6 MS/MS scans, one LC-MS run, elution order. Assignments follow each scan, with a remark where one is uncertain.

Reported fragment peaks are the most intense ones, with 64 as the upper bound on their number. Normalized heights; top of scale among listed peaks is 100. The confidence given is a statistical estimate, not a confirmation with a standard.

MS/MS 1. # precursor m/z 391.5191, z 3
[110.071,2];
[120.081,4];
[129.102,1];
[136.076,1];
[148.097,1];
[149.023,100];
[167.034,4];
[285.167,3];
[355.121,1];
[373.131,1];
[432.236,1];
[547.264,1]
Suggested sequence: RQFDQDHNL [good]
Modified residues: none
Chemical formula: C49H73N17O17
Matched intensity: 9%
Protein match: Rho GTPase-activating protein 35 (ARHGAP35, Q9NRY4)
Neutral mass: 1171.535 Da
Fragment annotation:
- 110.071: imm. H
- 120.081: imm. F
- 285.167: b2
- 432.236: b3
- 547.264: b4

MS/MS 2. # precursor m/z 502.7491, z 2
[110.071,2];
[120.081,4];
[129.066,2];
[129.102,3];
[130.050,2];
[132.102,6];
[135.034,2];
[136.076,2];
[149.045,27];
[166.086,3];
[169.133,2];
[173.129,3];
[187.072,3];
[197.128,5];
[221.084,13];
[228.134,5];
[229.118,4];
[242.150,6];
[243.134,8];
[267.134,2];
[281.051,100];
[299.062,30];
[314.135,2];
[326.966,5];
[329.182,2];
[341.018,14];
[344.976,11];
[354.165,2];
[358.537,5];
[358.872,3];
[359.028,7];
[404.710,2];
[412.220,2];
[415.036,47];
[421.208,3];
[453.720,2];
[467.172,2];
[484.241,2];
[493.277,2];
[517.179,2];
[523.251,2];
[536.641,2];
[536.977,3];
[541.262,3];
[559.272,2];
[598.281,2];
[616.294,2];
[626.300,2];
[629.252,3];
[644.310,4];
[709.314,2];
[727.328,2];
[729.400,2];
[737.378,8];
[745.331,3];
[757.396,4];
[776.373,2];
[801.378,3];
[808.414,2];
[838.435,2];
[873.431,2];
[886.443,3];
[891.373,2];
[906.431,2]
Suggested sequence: VQTTEGEQI [good]
Modified residues: none
Chemical formula: C41H69N11O18
Matched intensity: 10%
Neutral mass: 1003.484 Da
Fragment annotation:
- 132.102: y1
- 228.134: b2
- 242.150: y2-H2O
- 243.134: y2-NH3
- 329.182: b3
- 412.220: b4-H2O
- 541.262: b5-H2O
- 559.272: b5
- 598.281: b6-H2O
- 616.294: b6
- 727.328: b7-H2O
- 745.331: b7

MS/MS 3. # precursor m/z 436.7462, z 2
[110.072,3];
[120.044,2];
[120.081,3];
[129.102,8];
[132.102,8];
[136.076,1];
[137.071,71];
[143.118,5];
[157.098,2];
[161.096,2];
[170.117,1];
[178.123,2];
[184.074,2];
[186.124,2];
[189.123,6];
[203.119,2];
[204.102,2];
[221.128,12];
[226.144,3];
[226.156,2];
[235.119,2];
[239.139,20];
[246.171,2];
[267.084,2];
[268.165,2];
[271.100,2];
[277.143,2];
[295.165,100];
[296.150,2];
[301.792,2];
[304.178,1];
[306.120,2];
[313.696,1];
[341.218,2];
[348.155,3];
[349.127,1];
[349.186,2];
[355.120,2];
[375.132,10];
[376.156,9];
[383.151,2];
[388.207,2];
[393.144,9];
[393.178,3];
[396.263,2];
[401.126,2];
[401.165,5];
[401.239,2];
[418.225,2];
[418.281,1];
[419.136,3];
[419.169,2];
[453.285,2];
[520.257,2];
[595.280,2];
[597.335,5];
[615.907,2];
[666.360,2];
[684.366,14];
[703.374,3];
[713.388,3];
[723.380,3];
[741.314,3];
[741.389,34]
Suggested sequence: KPGLGGSSGL [firm]
Modified residues: none
Chemical formula: C37H65N11O13
Matched intensity: 18%
Protein match: Methylated-DNA--protein-cysteine methyltransferase (MGMT, P16455)
Neutral mass: 871.478 Da
Fragment annotation:
- 132.102: y1
- 189.123: y2
- 226.156: b2
- 396.263: b4
- 453.285: b5
- 597.335: b7
- 666.360: b8-H2O
- 684.366: b8
- 723.380: b9-H2O
- 741.389: b9

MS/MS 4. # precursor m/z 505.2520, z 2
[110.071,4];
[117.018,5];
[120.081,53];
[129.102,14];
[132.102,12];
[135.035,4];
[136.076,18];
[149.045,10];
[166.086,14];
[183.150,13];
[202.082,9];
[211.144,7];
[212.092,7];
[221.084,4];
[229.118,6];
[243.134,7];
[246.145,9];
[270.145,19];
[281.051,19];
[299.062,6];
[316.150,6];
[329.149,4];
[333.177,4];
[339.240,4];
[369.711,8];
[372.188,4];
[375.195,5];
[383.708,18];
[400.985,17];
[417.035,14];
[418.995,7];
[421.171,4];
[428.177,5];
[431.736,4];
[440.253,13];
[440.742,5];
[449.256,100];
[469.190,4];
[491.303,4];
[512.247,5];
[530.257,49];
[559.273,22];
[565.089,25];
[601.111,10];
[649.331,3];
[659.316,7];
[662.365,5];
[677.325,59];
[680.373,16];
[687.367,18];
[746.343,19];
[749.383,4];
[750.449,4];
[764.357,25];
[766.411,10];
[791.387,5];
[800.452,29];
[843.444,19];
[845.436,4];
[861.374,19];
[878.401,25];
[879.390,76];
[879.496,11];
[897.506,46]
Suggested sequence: KQDSAFSNL [firm]
Modified residues: none
Chemical formula: C43H68N12O16
Matched intensity: 31%
Protein match: V-type proton ATPase subunit S1 (ATP6AP1, Q15904)
Neutral mass: 1008.489 Da
Fragment annotation:
- 120.081: imm. F
- 132.102: y1
- 229.118: y2-NH3
- 246.145: y2
- 316.150: y3-NH3
- 333.177: y3
- 372.188: b3
- 421.171: int(DSAF)
- 512.247: b5-H2O
- 530.257: b5
- 649.331: a6
- 659.316: b6-H2O
- 677.325: b6
- 746.343: b7-H2O
- 764.357: b7
- 861.374: b8-NH3
- 878.401: b8

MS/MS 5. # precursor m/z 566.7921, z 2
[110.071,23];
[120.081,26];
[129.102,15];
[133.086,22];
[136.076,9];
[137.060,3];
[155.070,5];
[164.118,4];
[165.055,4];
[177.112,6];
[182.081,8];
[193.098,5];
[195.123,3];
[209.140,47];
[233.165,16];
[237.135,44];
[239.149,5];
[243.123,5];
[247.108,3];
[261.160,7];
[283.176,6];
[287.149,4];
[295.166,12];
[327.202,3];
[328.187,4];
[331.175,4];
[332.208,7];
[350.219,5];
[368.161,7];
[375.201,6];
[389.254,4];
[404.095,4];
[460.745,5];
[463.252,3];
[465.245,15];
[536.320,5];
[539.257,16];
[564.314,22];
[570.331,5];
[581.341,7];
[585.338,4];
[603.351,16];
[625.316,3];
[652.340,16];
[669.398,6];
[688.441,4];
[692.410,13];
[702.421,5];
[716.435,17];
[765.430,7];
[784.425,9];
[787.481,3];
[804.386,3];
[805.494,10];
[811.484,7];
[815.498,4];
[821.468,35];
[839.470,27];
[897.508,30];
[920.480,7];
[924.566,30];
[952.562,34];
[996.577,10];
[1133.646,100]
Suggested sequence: GYFIIGGSRY [good]
Modified residues: none
Chemical formula: C54H77N13O14
Matched intensity: 12%
Protein match: Protein sel-1 homolog 3 (SEL1L3, Q68CR1)
Neutral mass: 1131.570 Da
Fragment annotation:
- 120.081: imm. F
- 136.076: imm. Y
- 182.081: y1
- 193.098: a2
- 368.161: b3
- 539.257: y5
- 652.340: y6
- 765.430: y7
Looks chimeric with: HVIDVKFLY (2+), giving b2 237.135, y2 295.166, b3 350.219, b4 465.245, b5 564.314, y4 570.331, y5 669.398, b6 692.410, y6 784.425, y7 897.508, b8 952.562, y8 996.577

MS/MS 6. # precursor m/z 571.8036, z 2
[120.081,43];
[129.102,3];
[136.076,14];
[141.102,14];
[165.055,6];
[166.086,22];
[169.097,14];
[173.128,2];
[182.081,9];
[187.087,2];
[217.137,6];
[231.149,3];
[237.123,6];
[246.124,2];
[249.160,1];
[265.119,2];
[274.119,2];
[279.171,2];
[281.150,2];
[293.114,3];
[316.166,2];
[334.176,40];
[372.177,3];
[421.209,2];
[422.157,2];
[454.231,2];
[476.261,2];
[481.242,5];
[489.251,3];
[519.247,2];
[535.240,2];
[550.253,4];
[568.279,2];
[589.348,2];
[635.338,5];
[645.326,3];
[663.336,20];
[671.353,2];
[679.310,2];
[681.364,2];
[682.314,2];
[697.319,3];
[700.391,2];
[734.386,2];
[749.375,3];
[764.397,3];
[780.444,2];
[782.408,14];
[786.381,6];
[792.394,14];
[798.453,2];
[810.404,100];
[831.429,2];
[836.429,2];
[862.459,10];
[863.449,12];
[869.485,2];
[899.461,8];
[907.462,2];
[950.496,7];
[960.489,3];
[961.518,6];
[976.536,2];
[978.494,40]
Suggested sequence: SWPHIQLVY [tentative] / SWPHLQLVY [tentative]
Neutral mass: 1141.593 Da
Fragment annotation (first sequence):
- 136.076: imm. Y
- 182.081: y1
- 246.124: a2
- 274.119: b2
- 281.150: y2
- 749.375: b6
- 862.459: b7
- 869.485: y7
Looks chimeric with: KYEELFPAF (2+), giving y1 166.086, y2 237.123, y3 334.176, b3 421.209, y4 481.242, b4 550.253, b5 663.336, b6 810.404, b7 907.462, b8 978.494

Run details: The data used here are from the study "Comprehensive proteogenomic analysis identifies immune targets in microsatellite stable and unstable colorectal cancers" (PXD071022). The specimen is from Homo sapiens. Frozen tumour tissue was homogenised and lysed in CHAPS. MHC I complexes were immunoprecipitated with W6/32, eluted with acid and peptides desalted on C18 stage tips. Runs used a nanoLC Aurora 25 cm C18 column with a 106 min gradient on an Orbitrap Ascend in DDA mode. The experiment did not involve protease digestion of the sample. Measured on Orbitrap Ascend.